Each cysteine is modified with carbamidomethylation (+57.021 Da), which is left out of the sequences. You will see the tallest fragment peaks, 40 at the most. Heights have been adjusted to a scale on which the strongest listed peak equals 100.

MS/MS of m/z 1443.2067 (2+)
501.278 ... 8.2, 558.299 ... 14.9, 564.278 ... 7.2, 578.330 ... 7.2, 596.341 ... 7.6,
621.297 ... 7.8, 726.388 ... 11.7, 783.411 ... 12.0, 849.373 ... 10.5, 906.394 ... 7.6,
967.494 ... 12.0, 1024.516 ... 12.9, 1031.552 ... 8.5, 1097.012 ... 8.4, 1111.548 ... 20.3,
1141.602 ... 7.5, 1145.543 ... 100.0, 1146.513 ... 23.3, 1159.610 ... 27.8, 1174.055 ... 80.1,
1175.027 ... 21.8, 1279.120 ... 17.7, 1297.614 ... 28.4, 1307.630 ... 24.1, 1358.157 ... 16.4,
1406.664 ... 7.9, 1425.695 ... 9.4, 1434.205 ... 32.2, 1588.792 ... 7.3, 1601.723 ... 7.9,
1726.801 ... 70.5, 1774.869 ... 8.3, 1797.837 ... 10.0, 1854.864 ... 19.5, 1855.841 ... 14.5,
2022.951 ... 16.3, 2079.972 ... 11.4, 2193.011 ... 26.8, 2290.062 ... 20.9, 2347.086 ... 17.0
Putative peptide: not identified

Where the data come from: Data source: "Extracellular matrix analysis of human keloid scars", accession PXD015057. Species sampled: Homo sapiens. Recorded for this sample: material: dermis (de-epithelialized skin); extract: 4 M guanidine hydrochloride (integral ECM fraction). Proteins were cut into peptides with trypsin. Instrument = Q Exactive.